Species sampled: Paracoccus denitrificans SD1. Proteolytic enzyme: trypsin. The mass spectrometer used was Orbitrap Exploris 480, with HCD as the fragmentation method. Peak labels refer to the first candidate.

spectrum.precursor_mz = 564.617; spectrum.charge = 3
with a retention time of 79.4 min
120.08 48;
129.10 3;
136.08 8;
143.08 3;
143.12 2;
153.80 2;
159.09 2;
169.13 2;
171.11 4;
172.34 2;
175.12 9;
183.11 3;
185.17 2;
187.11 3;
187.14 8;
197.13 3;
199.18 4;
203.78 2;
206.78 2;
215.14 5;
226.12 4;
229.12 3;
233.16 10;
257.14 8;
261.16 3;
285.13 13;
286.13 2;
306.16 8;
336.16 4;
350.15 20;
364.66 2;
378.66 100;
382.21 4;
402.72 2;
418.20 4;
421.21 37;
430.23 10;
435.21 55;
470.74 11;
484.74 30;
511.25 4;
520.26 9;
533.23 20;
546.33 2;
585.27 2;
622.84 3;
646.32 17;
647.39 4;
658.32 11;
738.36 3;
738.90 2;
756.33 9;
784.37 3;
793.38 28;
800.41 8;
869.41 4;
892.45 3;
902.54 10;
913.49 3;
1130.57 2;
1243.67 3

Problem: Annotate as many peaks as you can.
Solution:
- 175.12: y1 +R
- 418.20: y3 +NE
- 533.23: y4 +D
- 646.32: y5 +L
- 793.38: y6 +F
- 892.45: y7 +V
- 520.26: y8++ +F
- 143.08: b2 +AA
- 382.21: int PQGV
- 511.25: int PQGVE
- 658.32: int PQGVEF
- 120.08: imm. F

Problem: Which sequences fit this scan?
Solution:
* AAPQGVEFVFLDNER (prob. 99%)

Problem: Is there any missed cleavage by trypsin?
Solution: Zero missed sites.

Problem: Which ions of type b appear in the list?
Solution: b2.

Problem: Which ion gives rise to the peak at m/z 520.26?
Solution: The ion y8++ gives the peak at m/z 520.26; it corresponds to the last 8 residues (FVFLDNER), charge 2+.